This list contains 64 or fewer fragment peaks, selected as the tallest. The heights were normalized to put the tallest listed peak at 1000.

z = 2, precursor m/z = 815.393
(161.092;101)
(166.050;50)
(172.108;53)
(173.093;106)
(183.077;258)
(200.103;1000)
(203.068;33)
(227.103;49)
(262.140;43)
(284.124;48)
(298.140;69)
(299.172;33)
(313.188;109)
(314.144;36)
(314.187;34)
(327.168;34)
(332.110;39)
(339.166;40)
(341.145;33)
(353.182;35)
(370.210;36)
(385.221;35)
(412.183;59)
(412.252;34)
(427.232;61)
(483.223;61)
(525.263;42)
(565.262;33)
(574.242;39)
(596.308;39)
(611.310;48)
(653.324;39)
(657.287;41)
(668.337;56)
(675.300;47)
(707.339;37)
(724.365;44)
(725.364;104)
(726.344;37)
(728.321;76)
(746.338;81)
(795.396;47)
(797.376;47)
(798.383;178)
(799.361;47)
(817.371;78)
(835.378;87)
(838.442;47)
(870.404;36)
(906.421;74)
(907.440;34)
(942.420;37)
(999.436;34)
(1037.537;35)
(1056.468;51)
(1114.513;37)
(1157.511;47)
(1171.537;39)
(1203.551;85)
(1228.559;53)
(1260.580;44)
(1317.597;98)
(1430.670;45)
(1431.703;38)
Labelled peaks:
161.092  y2
262.140  y3
835.378  y7
906.421  y8
1203.551  y11
1260.580  y12
1317.597  y13
1430.670  y14
200.103  b2
313.188  b3
370.210  b4
427.232  b5
653.324  b7
724.365  b8
795.396  b9
1037.537  b10
817.371  y7-H2O
183.077  b2-NH3
353.182  b4-NH3
707.339  b8-NH3
726.344  b14-H2O(2+)
172.108  a2
173.093  internal-TA
203.068  internal-SD
227.103  internal-PE
284.124  internal-GPE
298.140  internal-PEA
299.172  internal-QLG
332.110  internal-SDE
341.145  internal-GGPE
385.221  internal-AAK[GG]
Peptide call: AQLGGPEAAK[GG]SDETAA
Probability correct: 99%
Modified residues: a diglycine remnant of ubiquitin on K10; Molecular formula: C66H108N20O28; Matched intensity: 63%; Bonds covered: 10 of 15; Source protein: Heat shock protein beta-1 (HSPB1, P04792); Location: 189-204; Protein's organism: Homo sapiens; Observed mass: 1628.771 Da

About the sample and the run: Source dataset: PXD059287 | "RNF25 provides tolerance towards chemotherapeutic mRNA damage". Species: Homo sapiens. The sample: strain: HAP1; material: cells; dose: 5 µM; time: 4 hours; extract: diGly (ubiquitin remnant) peptide enrichment. The sample was digested using trypsin. Acquisition details: instrument Q Exactive Plus, fragmentation HCD.